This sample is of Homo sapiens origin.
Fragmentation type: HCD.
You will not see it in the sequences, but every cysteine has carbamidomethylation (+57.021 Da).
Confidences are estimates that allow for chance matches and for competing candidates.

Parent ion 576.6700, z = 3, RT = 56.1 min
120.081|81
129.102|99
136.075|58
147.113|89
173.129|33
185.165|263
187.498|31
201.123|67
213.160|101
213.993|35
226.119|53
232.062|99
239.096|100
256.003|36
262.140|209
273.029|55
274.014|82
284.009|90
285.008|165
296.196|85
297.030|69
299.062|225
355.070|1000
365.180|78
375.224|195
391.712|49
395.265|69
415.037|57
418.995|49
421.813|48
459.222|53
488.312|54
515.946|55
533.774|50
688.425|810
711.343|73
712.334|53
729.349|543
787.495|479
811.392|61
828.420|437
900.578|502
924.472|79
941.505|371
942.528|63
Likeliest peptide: KSDQVNGVLVLSLLDK - 0.99
Mods: none; Molecular formula: C76H134N20O25; Error: +3.0 ppm; Share of listed intensity explained: 63%; Cleavages seen: 9 of 15; Protein match: Caveolae-associated protein 1 (CAVIN1, Q6NZI2); Order not shown by the fragments: K1-Q4, V5-G7, L11-S12
Explained peaks: 129.102: y(1)-H2O, 147.113: y(1), 173.129: internal LS-CO, 185.165: internal VL-CO, 201.123: internal LS, 213.160: internal VL, 262.140: y(2), 365.180: b(7)²⁺, 375.224: y(3), 459.222: b(4), 488.312: y(4), 688.425: y(6), 711.343: b(7)-H2O, 729.349: b(7), 787.495: y(7), 811.392: b(8)-NH3, 828.420: b(8), 900.578: y(8), 924.472: b(9)-NH3, 941.505: b(9)